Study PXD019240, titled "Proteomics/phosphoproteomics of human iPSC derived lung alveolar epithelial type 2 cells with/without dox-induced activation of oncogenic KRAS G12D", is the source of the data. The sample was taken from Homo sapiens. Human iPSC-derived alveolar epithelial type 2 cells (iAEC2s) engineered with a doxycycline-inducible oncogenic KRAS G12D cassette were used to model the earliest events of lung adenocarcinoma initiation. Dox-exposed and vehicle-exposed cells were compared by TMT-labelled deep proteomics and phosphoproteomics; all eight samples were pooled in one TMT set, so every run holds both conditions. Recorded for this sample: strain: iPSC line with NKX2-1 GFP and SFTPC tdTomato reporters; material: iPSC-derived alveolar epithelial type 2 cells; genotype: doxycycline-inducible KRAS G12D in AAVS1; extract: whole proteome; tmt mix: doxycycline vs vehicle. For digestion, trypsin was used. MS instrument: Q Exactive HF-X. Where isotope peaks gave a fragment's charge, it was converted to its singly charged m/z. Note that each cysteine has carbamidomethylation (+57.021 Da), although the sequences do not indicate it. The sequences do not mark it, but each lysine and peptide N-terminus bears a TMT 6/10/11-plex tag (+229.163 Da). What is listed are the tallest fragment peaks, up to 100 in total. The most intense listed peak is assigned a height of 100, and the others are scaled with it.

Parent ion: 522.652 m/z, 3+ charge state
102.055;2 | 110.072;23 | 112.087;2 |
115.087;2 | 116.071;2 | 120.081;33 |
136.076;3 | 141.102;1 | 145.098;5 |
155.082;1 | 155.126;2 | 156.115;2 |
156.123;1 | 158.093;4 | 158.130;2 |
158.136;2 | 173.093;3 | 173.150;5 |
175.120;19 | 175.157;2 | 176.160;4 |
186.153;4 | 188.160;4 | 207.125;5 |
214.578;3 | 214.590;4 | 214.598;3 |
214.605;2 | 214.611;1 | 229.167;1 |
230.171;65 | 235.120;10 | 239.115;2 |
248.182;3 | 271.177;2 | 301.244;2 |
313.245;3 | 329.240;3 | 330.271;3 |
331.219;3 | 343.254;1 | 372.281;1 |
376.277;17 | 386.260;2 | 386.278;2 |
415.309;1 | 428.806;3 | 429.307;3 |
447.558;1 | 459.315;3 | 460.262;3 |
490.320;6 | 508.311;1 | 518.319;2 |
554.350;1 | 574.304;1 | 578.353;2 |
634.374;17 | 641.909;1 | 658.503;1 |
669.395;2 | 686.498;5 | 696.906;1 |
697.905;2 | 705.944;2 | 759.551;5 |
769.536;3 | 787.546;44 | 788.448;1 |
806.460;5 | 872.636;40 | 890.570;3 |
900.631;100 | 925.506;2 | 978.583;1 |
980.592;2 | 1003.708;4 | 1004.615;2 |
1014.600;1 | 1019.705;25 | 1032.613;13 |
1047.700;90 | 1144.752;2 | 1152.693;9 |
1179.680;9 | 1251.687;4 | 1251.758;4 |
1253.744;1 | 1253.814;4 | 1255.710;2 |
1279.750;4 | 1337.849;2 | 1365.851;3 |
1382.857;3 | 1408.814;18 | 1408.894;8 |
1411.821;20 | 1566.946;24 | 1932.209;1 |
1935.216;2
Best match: TENTKFVLR 90%
Mods: only the fixed ones
Molecular formula: C65[13C]8H122N16[15N]2O19
Calculated monoisotopic mass: 1564.9343 Da
Protein: Unconventional myosin-VI (MYO6, Q9UM54)
Observed mass: 1564.934 Da
Order not fixed by the main ion series: T4-K5, V7-L8
Fragment assignments:
ion	m/z
E immonium	102.055
R-17 immonium	112.087
F immonium	120.081
y1-17	158.093
y1	175.120
intact tag	230.171
y2-17	271.177
b1	331.219
b2	460.262
b3	574.304
a5	1004.615
b5-18	1014.600
b5	1032.613
b6	1179.680